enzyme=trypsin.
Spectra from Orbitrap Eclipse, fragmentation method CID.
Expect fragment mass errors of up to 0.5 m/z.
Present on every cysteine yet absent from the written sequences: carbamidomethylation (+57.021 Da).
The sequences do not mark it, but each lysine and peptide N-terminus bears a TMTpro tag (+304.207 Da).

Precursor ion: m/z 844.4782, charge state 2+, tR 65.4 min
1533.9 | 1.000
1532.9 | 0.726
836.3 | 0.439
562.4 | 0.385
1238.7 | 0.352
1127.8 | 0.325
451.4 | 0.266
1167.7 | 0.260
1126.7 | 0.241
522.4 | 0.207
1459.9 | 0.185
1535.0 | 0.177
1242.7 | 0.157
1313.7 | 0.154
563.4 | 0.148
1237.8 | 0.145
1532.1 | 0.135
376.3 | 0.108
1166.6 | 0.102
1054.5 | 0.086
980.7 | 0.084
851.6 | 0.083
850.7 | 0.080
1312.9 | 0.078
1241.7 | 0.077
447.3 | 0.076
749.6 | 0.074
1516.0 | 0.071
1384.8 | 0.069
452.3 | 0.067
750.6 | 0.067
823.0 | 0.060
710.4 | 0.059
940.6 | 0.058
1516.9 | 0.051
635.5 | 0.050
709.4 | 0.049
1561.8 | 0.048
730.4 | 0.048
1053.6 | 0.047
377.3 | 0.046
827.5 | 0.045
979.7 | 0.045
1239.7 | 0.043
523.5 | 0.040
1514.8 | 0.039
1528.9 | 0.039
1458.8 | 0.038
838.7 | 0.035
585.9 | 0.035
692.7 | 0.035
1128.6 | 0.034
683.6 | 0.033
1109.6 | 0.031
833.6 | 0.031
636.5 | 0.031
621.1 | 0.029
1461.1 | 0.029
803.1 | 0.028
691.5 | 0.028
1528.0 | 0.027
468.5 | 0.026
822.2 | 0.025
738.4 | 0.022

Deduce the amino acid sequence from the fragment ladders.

The precursor's neutral mass is 1686.942 Da, given m/z 844.4782 and charge 2+.

y ions: C-terminus first, starting mass water plus a proton (19.018):
y1 451.4: +432.4 = K(+304.21)
y2 522.4: +71.0 = A
y3 635.5: +113.1 = L/I
y4 749.6: +114.1 = N
y5 850.7: +101.1 = T
y6 979.7: +129.0 = E
y7 1126.7: +147.0 = F
y8 1241.7: +115.0 = D
y9 1312.9: +71.2 = A
Spacing between the final y ion and MH+: 375.0 = A with the terminal +304.21

b ladder from the N-terminus, baseline proton = 1.007:
b1 376.3: +375.3 = A with the terminal +304.21
b2 447.3: +71.0 = A
b3 562.4: +115.1 = D
b4 709.4: +147.0 = F
b 1053.6: +344.2 = a gap, left open
b 1166.6: +113.0 = L/I
b 1237.8: +71.2 = A
Delta (MH+ - H2O - last b): 432.1 = K(+304.21)

The matched peptide reads AADFETNLAK and has a calculated mass of 1686.944 Da. The mass differences alone cannot distinguish L from I.

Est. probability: 99%
Matched peaks:
m/z 376.3: b1
m/z 447.3: b2
m/z 451.4: y1
m/z 452.3: y1 iso1
m/z 522.4: y2
m/z 523.5: y2 iso1
m/z 562.4: b3
m/z 563.4: b3 iso1
m/z 635.5: y3
m/z 691.5: b4-H2O
m/z 709.4: b4
m/z 749.6: y4
m/z 833.6: y5-NH3
m/z 850.7: y5
m/z 979.7: y6
m/z 1053.6: b7
m/z 1109.6: y7-NH3
m/z 1126.7: y7
m/z 1166.6: b8
m/z 1237.8: b9
m/z 1241.7: y8
m/z 1312.9: y9